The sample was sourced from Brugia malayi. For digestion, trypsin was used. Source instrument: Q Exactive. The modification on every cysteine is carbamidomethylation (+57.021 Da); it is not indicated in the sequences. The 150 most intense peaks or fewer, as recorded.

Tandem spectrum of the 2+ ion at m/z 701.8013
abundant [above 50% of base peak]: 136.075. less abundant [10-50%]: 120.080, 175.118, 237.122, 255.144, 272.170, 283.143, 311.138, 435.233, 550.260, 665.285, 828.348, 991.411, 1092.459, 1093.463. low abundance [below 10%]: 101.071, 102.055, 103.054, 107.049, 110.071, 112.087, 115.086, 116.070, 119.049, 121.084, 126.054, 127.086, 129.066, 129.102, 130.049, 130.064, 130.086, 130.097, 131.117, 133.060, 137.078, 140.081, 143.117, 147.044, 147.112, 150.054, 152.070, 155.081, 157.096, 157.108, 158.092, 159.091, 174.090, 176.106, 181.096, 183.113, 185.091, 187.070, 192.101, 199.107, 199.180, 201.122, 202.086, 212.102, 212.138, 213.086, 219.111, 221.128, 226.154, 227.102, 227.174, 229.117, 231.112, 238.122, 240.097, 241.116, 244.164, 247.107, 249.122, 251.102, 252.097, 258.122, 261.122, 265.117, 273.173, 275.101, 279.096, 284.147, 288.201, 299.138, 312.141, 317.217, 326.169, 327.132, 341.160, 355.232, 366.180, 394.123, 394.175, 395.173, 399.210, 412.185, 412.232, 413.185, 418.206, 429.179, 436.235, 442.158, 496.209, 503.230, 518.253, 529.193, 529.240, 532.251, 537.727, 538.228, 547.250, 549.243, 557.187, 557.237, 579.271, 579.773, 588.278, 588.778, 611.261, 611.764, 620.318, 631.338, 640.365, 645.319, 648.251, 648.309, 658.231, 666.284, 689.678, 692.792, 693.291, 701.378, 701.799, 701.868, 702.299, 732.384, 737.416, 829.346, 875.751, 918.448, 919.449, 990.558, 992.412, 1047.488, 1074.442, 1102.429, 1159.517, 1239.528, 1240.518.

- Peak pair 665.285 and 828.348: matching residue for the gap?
  The spacing of 163.063 matches tyrosine (Y), whose residue mass is 163.063.

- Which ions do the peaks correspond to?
  y1 175.12; y2 272.17; y3 435.23; y4 550.26; y5 665.29; y6 828.35; y7 991.41; y7++ 496.21; y8 1092.46; y9 1239.53; b2 311.14; b3 412.19; y1-H2O 157.11; y1-NH3 158.09; y2-NH3 255.14; y3-NH3 418.21; y4-H2O 532.25; y8-H2O 1074.44; y8-H2O++ 537.73; y9-H2O++ 611.26; b3-H2O 394.18; b4-H2O 557.24; a2 283.14; precursor-H2O++ 692.79; precursor++ 701.80; internal-FT-CO 221.13; internal-FT-H2O 231.11; internal-TY-CO 237.12; internal-TY-H2O 247.11; internal-FT 249.12; internal-YD-CO 251.10; internal-YP 261.12; internal-TY 265.12; internal-YD 279.10; internal-YY-CO 299.14; internal-YY 327.13; internal-YDD 394.12; internal-YYD 442.16; internal-YYDD 557.19; Imm-R-NH3 112.09; Imm-F 120.08; Imm-Y 136.08; Imm-F isotope 121.08; Imm-Y isotope 137.08; y2 isotope 273.17; a2 isotope 284.15; b2 isotope 312.14; b3 isotope 413.19; y3 isotope 436.24; y8-H2O++ isotope 538.23; y9-H2O++ isotope 611.76; y5 isotope 666.28; precursor-H2O++ isotope 693.29; precursor++ isotope 702.30; y6 isotope 829.35; y7 isotope 992.41; y8 isotope 1093.46

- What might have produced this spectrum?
  YFTYYDDYPR, 99%

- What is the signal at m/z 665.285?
  What appears at m/z 665.285 is y5, namely the last 5 residues (DDYPR), charge 1+.

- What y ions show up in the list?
  y1, y2, y3, y4, y5, y6, y7, y8 and y9.

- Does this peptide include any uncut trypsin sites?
  Missed cleavages: none.